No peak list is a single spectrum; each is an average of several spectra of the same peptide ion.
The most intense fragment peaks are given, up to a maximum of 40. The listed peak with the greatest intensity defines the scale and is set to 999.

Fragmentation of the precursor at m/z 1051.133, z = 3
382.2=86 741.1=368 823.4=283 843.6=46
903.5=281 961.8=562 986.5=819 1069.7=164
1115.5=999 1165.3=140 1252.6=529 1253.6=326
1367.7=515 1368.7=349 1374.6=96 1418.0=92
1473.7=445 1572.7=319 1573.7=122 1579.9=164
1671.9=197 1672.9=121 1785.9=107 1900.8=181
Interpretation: [Acetyl]-TSSSNNGGRPDDGGEVVLDHEYQEEYVR (confidence 90%)
PTMs: acetylation on the N-terminus
Molecular formula: C130H195N39O53
Explained intensity: 92%
Backbone bonds with an ion: 11 of 27
Assigned peaks:
382.2=86 [unknown] 741.1=368 [y11^2] 823.4=283 [y6] 843.6=46 [unknown]
903.5=281 [b9] 961.8=562 [y16^2] 986.5=819 [y7] 1069.7=164 [unknown]
1115.5=999 [y8 or b11] 1165.3=140 [b22^2] 1252.6=529 [y9] 1253.6=326 [y9 iso1]
1367.7=515 [y10] 1368.7=349 [y10 iso1] 1374.6=96 [y24^2] 1418.0=92 [y25^2]
1473.7=445 [b15] 1572.7=319 [b16] 1573.7=122 [b16 iso1] 1579.9=164 [y12]
1671.9=197 [b17] 1672.9=121 [b17 iso1] 1785.9=107 [unknown] 1900.8=181 [unknown]

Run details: Species: Zea mays. For these spectra the fragmentation method was HCD. Expect fragment mass errors of up to 0.5 m/z.